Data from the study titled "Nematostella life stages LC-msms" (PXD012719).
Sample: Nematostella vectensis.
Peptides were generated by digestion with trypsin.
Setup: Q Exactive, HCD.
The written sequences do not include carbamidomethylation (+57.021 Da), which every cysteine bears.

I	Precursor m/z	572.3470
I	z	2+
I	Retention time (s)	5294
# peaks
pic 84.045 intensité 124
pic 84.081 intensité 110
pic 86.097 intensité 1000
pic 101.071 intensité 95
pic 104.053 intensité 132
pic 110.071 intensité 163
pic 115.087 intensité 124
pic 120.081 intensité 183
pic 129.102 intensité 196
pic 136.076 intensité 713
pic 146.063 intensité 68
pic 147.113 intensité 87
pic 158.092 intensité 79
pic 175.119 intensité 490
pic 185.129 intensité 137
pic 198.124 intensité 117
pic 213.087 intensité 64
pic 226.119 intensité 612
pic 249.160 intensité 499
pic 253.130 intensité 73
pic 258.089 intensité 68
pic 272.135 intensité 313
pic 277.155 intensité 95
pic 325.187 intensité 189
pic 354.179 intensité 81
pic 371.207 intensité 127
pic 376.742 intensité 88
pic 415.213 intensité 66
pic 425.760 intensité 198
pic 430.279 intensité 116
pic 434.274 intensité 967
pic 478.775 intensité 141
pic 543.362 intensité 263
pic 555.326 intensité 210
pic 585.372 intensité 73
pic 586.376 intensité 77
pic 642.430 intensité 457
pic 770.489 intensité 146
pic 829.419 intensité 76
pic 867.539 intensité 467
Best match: LYPQVLAIAR
Probability: 0.99
PTMs: none; Precursor error: -1.5 ppm; Bonds covered: 6 of 9; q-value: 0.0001; Neutral mass: 1142.679 Da; Order not fixed by the main ion series: L1-Y2, A7-A9
Fragment annotation: 84.05: imm Q-NH3 | 86.10: imm L/I | 101.07: imm Q | 136.08: imm Y | 158.09: y1-NH3 | 175.12: y1 | 185.13: int LA | 198.12: int PQ-CO | 226.12: int PQ | 249.16: a2 | 277.16: b2 | 325.19: int PQV | 425.76: y8-NH3^2 | 430.28: y4 | 434.27: y8^2 | 543.36: y5 | 642.43: y6 | 770.49: y7 | 867.54: y8